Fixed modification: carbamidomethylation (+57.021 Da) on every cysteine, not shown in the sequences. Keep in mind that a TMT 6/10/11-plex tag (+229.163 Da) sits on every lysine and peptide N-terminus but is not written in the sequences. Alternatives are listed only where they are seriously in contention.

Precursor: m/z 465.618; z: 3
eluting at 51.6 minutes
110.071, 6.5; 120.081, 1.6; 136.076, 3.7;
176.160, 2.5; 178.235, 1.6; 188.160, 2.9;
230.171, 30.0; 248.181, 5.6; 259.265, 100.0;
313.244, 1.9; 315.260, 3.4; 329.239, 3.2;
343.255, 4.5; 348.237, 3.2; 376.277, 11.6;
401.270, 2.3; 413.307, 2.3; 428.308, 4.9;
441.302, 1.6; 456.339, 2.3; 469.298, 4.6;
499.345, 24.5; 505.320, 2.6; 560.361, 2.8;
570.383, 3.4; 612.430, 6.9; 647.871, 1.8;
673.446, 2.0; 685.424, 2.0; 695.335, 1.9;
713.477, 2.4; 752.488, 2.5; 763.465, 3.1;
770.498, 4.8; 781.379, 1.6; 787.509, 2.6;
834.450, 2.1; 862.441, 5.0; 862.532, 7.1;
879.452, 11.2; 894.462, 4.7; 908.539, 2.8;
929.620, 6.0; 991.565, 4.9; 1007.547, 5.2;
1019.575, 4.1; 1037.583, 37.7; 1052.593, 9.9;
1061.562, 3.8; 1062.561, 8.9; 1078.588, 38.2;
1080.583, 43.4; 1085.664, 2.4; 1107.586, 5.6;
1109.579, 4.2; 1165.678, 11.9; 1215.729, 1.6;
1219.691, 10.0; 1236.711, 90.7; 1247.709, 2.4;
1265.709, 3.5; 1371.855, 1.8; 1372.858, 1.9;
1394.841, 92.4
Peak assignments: -
Rank 1: not identified

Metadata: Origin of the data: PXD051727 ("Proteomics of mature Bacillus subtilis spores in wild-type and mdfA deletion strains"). The sample was obtained from Bacillus subtilis PY79. Proteins were proteolysed with trypsin. Instrument for these spectra: Orbitrap Fusion.